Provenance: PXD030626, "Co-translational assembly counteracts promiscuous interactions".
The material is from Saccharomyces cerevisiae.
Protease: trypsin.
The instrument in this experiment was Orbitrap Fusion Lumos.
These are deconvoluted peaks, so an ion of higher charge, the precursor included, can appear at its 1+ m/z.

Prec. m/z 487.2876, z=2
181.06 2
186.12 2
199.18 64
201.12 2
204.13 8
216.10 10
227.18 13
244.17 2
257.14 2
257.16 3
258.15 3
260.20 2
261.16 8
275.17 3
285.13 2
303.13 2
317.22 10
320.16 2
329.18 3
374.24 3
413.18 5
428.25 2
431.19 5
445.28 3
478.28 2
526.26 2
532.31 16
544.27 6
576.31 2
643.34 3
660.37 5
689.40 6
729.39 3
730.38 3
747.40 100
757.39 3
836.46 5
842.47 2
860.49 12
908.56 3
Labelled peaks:
m/z 186.12: y2-H2O
m/z 199.18: a2
m/z 201.12: int(IS)
m/z 204.13: y2
m/z 216.10: int(SQ)
m/z 227.18: b2
m/z 258.15: y5-NH3++
m/z 303.13: int(SQS)
m/z 317.22: y3
m/z 329.18: int(ISQ)
m/z 428.25: y4-NH3
m/z 431.19: int(SQSQ)
m/z 445.28: y4
m/z 478.28: p-H2O++
m/z 532.31: y5
m/z 643.34: y6-NH3
m/z 660.37: y6
m/z 729.39: y7-H2O
m/z 730.38: y7-NH3
m/z 747.40: y7
m/z 842.47: y8-H2O
m/z 860.49: y8
Putative peptide: LISQSQLGK
Chance of being right: 99%
PTMs: none
Calculated mass: 972.5604 Da
Precursor error: +0.3 ppm
Cleavages seen: 7 of 8
Observed mass: 972.561 Da
Stretches of unproven order: G8-K9